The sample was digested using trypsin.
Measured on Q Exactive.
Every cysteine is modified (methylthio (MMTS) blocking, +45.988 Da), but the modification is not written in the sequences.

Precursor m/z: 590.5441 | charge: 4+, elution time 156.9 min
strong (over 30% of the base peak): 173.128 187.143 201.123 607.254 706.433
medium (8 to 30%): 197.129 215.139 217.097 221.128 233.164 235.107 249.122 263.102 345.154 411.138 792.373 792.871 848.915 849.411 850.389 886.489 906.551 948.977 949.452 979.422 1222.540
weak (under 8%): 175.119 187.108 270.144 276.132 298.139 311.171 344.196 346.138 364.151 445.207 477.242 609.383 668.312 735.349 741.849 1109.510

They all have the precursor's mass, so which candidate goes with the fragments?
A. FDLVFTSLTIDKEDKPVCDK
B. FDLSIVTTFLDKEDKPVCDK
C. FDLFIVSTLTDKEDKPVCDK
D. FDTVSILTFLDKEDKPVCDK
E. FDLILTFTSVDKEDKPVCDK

Option D.

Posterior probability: 99%
Fragment annotation: 235.11 -> a2, 263.10 -> b2, 346.14 -> b3-H2O, 364.15 -> b3, 411.14 -> y3, 445.21 -> b4-H2O, 607.25 -> y5, 668.31 -> y11++, 735.35 -> y6, 741.85 -> y12++, 792.37 -> y13++, 848.92 -> y14++, 850.39 -> y7, 948.98 -> y16++, 979.42 -> y8, 1222.54 -> y10